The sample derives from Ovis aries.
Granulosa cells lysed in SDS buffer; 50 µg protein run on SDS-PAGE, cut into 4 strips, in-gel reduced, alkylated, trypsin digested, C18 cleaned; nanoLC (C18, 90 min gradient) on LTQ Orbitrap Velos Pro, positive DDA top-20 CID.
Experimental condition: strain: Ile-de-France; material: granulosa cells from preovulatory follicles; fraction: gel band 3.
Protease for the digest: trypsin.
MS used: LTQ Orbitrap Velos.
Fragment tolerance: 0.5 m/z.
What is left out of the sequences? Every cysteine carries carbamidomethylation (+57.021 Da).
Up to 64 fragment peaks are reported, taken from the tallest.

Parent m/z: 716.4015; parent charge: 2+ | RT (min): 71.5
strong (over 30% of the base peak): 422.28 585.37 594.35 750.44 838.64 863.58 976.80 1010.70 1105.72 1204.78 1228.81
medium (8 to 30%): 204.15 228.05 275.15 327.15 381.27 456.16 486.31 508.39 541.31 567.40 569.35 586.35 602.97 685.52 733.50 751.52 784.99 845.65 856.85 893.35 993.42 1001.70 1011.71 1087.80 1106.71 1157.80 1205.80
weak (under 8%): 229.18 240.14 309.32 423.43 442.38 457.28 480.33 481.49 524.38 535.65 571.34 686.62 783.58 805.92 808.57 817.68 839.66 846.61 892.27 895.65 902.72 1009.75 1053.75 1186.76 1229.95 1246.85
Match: not identified
Measured neutral mass: 1430.788 Da